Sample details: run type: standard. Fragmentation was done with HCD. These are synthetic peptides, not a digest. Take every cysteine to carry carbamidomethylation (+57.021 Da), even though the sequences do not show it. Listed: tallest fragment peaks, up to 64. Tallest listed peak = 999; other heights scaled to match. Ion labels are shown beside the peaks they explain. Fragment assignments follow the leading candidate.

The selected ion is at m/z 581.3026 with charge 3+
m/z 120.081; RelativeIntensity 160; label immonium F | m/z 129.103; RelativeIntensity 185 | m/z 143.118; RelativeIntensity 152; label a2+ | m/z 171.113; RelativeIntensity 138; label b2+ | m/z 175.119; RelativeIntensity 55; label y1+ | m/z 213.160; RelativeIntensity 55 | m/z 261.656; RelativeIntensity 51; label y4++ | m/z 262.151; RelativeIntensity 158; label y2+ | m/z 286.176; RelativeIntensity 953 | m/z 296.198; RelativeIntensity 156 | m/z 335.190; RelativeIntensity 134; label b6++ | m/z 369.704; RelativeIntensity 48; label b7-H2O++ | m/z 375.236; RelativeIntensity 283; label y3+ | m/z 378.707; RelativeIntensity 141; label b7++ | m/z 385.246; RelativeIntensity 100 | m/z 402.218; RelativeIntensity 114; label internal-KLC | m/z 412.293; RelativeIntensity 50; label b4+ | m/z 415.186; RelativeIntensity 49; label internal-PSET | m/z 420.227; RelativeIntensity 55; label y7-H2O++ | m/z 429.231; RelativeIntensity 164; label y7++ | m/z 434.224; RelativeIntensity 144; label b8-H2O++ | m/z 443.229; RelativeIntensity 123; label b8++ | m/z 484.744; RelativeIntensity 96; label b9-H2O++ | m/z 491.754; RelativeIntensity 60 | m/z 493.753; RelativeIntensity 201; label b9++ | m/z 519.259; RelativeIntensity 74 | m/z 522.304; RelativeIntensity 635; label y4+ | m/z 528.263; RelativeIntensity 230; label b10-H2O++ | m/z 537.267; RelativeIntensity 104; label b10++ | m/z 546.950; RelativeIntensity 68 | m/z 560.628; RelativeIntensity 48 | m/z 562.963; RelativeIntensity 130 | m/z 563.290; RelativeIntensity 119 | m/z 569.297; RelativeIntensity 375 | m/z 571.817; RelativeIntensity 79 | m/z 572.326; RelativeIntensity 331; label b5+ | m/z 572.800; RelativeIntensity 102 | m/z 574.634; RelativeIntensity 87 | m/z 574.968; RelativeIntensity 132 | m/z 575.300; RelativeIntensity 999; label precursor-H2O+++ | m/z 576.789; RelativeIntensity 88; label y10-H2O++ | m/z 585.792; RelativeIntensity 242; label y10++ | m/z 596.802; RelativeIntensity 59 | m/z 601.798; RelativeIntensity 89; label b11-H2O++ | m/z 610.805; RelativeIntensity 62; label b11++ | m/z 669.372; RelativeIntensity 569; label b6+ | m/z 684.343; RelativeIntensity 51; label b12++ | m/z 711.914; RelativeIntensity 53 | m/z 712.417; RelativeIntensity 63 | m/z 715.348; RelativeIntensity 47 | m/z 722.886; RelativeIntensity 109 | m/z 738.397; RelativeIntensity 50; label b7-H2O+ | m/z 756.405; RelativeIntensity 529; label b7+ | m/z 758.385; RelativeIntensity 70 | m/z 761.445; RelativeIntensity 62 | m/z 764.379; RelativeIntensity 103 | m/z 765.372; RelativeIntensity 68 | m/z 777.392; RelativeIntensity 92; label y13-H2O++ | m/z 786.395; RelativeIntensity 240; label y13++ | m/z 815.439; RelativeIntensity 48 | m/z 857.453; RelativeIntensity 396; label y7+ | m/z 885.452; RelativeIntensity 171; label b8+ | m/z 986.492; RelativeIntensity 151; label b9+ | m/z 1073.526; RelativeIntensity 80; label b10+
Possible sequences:
- AVKLCPSETSFFLSR | confident
Theoretical neutral mass: 1740.8869 Da; Mass error: -0.5 ppm; Intensity explained: 69%; Backbone bonds with an ion: 12 of 14; Precursor neutral mass: 1740.886 Da